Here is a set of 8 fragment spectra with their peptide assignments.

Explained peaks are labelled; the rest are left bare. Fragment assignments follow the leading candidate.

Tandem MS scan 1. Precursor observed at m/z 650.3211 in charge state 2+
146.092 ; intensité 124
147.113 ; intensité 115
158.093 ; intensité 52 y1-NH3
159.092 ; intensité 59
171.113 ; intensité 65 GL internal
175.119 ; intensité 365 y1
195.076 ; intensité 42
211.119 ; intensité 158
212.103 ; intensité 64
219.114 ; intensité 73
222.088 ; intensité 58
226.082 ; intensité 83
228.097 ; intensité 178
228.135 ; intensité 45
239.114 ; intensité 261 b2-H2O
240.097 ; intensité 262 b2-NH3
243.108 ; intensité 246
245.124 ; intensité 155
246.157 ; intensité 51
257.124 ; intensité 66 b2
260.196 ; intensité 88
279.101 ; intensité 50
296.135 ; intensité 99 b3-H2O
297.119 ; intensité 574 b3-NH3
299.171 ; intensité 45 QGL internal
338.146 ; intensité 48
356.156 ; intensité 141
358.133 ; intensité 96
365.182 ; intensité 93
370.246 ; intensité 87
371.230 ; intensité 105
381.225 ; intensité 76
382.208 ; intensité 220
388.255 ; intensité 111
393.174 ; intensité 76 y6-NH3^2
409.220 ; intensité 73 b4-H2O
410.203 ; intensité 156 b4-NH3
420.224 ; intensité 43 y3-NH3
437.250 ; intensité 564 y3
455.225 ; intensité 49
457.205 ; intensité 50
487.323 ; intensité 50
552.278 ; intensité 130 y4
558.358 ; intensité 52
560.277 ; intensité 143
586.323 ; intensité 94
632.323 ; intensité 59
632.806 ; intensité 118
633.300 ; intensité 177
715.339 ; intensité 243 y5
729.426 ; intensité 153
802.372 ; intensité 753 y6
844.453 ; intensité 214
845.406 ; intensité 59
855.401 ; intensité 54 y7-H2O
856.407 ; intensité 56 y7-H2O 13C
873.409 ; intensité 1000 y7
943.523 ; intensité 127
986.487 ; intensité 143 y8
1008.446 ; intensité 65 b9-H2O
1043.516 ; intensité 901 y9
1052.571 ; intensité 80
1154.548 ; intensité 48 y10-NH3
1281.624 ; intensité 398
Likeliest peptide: QQGLASYDYVR [confident]
Chemical formula: C57H86N16O19; Calculated monoisotopic mass: 1298.6255 Da; Mass error: +1.6 ppm

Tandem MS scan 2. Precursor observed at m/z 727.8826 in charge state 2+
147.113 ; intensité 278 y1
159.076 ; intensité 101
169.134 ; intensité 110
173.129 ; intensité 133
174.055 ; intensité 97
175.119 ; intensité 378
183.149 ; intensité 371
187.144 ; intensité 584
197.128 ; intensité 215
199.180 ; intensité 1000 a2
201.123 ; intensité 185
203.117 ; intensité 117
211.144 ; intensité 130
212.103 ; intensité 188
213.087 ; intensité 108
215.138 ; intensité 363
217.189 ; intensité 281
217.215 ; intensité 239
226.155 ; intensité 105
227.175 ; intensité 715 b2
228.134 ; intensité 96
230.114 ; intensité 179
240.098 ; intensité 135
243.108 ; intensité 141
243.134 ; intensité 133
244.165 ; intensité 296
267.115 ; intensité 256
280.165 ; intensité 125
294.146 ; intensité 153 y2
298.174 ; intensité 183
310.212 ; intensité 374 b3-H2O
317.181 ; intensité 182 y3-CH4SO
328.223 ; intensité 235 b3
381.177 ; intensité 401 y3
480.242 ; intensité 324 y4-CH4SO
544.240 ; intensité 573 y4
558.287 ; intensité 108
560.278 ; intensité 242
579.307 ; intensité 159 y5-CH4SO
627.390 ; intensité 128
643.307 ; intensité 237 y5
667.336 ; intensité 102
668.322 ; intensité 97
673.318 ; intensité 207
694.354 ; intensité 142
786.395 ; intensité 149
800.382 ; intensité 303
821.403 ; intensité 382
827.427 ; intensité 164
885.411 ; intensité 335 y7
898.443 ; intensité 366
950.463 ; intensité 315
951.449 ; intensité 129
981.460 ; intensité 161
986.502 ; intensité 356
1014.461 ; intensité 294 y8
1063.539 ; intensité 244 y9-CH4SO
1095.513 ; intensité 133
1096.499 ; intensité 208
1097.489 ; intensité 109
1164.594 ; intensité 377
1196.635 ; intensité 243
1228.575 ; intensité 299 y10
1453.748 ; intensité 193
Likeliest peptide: ILTLENQVYSM[Oxidation]K [confident]
Chemical formula: C64H107N15O21S; Calculated monoisotopic mass: 1453.7487 Da; Mass error: +1.4 ppm

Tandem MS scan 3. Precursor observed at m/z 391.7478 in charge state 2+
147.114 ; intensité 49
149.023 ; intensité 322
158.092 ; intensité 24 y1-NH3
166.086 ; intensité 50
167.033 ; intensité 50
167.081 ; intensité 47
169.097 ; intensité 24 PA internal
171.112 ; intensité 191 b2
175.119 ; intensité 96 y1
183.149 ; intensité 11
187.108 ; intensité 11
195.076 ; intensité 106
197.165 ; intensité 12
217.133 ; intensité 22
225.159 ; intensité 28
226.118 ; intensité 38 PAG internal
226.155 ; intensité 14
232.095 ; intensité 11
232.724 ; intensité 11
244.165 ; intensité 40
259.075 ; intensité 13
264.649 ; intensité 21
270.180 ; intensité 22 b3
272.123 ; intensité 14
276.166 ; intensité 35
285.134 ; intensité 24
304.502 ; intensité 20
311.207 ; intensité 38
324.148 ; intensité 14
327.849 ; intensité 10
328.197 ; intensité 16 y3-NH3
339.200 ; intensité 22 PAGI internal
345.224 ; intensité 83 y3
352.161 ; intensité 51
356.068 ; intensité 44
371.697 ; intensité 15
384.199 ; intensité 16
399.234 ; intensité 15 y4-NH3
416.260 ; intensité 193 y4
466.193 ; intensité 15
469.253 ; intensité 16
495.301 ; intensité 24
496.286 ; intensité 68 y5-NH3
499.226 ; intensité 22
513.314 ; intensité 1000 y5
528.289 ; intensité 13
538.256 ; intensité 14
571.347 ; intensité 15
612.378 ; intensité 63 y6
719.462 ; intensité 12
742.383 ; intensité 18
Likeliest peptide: GLVPAGIR [confident]
Chemical formula: C35H63N11O9; Calculated monoisotopic mass: 781.4810 Da; Mass error: +0.0 ppm

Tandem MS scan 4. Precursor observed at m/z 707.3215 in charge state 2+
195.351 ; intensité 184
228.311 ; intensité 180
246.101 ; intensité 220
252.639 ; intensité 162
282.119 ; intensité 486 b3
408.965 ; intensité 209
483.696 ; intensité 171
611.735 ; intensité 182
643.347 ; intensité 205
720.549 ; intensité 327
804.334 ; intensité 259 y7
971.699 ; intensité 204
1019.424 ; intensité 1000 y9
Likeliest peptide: GSHISQGNEAEER [probable]
Chemical formula: C55H88N20O24; Calculated monoisotopic mass: 1412.6280 Da; Mass error: +0.3 ppm

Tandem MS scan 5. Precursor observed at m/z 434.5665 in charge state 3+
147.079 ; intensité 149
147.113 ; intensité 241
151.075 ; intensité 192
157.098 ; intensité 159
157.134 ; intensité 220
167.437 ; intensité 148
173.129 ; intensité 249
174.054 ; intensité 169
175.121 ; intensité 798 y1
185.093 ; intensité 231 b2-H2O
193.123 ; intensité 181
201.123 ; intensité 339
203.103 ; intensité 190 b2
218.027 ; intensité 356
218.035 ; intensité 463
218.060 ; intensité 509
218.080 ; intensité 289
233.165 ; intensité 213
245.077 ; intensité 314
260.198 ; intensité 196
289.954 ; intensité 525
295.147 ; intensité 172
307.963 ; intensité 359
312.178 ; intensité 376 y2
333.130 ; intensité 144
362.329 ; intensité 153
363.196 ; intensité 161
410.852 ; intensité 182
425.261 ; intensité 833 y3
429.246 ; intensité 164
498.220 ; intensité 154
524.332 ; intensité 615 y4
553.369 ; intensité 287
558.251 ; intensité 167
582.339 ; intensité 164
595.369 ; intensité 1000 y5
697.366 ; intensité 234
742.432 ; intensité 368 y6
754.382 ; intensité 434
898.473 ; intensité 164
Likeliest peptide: TTEDLFAVIHR [confident]
Chemical formula: C58H92N16O18; Calculated monoisotopic mass: 1300.6776 Da; Mass error: +0.1 ppm

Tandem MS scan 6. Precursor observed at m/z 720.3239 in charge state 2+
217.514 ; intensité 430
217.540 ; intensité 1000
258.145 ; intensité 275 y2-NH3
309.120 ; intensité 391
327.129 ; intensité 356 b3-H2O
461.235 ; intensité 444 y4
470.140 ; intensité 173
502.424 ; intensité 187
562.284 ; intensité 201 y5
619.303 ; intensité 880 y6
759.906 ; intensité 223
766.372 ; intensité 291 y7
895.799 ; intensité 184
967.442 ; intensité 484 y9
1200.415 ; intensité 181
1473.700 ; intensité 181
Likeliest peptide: ESQQSNFGTGEQK [probable]
Chemical formula: C58H90N18O25; Calculated monoisotopic mass: 1438.6325 Da; Mass error: +0.6 ppm

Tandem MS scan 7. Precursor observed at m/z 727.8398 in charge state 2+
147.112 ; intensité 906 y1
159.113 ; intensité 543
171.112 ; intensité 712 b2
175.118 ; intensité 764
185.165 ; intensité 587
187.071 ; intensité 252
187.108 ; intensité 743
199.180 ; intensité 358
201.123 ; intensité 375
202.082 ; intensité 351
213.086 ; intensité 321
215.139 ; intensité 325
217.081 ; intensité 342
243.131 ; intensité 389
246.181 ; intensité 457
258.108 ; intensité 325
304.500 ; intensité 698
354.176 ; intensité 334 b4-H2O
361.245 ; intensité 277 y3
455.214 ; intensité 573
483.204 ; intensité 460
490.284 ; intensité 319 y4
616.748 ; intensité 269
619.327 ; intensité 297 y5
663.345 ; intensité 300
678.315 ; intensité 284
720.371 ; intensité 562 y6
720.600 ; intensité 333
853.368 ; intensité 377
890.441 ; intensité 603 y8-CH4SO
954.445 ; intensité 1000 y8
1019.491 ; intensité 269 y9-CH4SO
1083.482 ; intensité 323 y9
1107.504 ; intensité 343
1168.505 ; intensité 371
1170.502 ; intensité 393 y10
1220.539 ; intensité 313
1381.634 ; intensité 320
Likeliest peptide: GLNSESM[Oxidation]TEETLK [confident]
Chemical formula: C58H99N15O26S; Calculated monoisotopic mass: 1453.6606 Da; Mass error: +3.0 ppm

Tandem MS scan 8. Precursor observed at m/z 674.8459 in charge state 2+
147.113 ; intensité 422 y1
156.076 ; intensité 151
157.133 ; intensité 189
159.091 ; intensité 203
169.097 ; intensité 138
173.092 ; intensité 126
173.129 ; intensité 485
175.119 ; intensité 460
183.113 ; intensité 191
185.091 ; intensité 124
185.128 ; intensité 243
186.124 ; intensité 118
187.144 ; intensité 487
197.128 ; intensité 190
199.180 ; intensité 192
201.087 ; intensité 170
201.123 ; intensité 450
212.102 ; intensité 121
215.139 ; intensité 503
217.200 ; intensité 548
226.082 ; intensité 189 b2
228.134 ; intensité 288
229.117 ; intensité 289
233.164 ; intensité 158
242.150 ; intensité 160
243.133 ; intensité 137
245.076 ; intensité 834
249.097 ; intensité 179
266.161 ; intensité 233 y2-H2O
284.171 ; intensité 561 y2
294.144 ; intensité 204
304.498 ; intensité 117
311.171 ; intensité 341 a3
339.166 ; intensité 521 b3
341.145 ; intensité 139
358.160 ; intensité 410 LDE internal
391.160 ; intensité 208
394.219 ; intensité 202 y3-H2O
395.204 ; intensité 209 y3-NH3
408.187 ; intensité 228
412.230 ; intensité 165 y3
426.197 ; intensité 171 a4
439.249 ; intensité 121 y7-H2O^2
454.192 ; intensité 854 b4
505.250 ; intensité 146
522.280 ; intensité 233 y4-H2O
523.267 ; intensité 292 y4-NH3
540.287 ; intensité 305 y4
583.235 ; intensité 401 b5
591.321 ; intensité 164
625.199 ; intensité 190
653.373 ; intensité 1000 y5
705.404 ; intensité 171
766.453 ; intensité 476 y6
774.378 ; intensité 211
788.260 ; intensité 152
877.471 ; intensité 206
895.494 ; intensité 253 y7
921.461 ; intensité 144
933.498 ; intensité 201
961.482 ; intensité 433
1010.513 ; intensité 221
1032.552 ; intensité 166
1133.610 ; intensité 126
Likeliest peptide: [Gln->pyro-Glu]-QNLDEILQQHK [confident]
Chemical formula: C58H93N17O20; Calculated monoisotopic mass: 1347.6783 Da; Mass error: -0.8 ppm

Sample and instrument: The sample was taken from Homo sapiens. The protease here was trypsin. Recorded on Q Exactive HF. Processing: isotope clusters collapsed and converted to charge 1; other peaks left as measured.